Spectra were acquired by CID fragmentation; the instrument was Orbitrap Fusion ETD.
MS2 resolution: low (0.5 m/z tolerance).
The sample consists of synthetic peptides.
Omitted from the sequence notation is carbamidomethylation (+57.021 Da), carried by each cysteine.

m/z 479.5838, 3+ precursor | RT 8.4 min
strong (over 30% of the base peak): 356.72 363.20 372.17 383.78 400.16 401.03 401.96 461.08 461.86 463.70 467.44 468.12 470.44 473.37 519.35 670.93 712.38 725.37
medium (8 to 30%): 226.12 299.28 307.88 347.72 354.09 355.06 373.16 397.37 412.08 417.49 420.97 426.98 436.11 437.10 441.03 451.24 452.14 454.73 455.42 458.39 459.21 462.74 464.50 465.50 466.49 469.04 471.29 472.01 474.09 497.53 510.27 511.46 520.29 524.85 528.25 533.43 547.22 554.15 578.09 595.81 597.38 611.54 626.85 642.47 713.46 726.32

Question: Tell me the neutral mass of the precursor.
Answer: Take the m/z, subtract 1.00728, multiply what remains by 3, and you get 1435.730 Da.

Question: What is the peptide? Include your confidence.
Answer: RSQPQQPSQPQR
Confidence: 0.99

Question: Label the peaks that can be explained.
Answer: [(226.12, "b(2)-H2O"), (356.72, "y(6)^2"), (363.20, "b(6)^2"), (372.17, "b(3)"), (373.16, "b(3) isotope"), (400.16, "y(3)"), (420.97, "y(7)^2"), (451.24, "b(4)-H2O"), (455.42, "b(8)^2"), (510.27, "y(4)-H2O or b(9)-H2O^2"), (519.35, "b(9)^2"), (528.25, "y(4)"), (533.43, "y(9)^2"), (597.38, "y(10)^2 or b(5)"), (712.38, "y(6)"), (713.46, "y(6) isotope"), (725.37, "b(6)"), (726.32, "b(6) isotope")]